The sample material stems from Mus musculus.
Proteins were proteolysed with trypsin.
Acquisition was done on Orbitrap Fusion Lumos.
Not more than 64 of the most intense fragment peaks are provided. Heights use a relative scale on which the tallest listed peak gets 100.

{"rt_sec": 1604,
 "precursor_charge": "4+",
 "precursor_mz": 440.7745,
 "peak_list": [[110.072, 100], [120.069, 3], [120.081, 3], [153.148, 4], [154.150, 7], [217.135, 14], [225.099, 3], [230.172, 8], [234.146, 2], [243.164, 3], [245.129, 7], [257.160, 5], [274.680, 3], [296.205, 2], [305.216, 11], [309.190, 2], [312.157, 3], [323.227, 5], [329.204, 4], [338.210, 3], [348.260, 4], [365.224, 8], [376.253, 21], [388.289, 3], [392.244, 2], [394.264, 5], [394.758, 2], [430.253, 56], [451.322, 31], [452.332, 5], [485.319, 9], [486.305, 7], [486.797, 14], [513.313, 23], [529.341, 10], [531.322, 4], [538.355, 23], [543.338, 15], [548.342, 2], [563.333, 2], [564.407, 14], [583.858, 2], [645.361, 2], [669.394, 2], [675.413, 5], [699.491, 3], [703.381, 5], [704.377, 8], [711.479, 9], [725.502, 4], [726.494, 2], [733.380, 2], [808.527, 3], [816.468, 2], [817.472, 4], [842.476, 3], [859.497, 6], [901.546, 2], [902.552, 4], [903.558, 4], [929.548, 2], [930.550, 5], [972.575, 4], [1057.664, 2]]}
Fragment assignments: 110.072 imm. H; 225.099 int. HS; 274.680 b2++; 305.216 tag ion; 312.157 int. PVD; 329.204 y3-H2O++; 338.210 y3++; 392.244 b1; 394.758 y4++; 430.253 b5++; 451.322 y1; 486.797 b6++; 531.322 b2-NH3; 538.355 y2; 543.338 b7++; 548.342 b2; 675.413 y3; 842.476 b5-NH3; 859.497 b5; 972.575 b6
Rank 1: (tmtpro)-SRPVDILHSK(tmtpro) (0.99)
Mods: a TMTpro tag on the N-terminus and a TMTpro tag on K10
Formula: C66[13C]14H136N18[15N]4O21
Precursor error: +5.0 ppm
Share of listed intensity explained: 55%
Cleavages seen: 7 of 9
Protein match: Ermin (Ermn, Q5EBJ4)
Location: 158-167
Neutral mass: 1759.069 Da
Stretches of unproven order: P3-D5